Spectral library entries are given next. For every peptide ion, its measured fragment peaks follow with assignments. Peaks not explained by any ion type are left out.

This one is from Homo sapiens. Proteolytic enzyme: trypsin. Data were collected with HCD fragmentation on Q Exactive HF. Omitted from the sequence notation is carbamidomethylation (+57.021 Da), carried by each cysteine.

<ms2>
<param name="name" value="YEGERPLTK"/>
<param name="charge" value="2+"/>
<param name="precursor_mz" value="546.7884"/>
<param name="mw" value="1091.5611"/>
<m_z>129.102 130.086 136.076 147.113 187.071 230.150 248.160 265.118 293.113 343.172 350.134 400.735 456.251 458.297 465.256 472.214 607.283 614.398 635.279 743.442 782.451 800.462 817.420 845.415 911.497 918.468 928.452 929.507 946.463</m_z>
<rel_int>20 16 100 21 1 4 11 56 19 5 3 10 3 5 9 1 1 5 6 3 6 72 8 9 5 4 4 28 7</rel_int>
<annotation>"y1-18" "y1-17" "imm. Y" "y1" "internal EG" "y2-18" "y2" "a2" "b2" "internal GER" "b3" "y7(2+)" "y8-18(2+)" "y4" "y8(2+)" "internal EGER" "a5" "y5" "b5" "y6" "y7-18" "y7" "a7" "b7" "y8-18" "a8" "b8-18" "y8" "b8"</annotation>
</ms2>
Match probability: 99%

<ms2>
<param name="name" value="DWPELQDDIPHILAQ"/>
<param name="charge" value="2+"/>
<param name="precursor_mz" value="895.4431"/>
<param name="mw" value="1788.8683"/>
<m_z>130.050 147.076 159.092 218.113 274.119 284.102 302.113 331.196 340.186 348.203 444.283 461.286 468.244 528.210 532.324 583.275 641.286 678.393 698.295 744.886 791.474 1021.529 1131.562 1132.555 1149.585 1262.666 1263.676 1488.759</m_z>
<rel_int>14 45 13 22 61 17 40 10 40 11 9 17 14 14 27 18 10 100 18 24 10 26 11 16 18 15 18 19</rel_int>
<annotation>"y1-17" "y1" "imm. W" "y2" "a2" "b2-18" "b2" "y3" "internal PEL" "internal IPH" "y4" "internal IPHI" "internal PELQ" "b4" "internal PHILA" "internal PELQD" "b5" "y6" "internal PELQDD" "y13(2+)" "y7" "y9" "y10-18" "y10-17" "y10" "y11" "y11 iso1" "y13"</annotation>
</ms2>
Match probability: 99%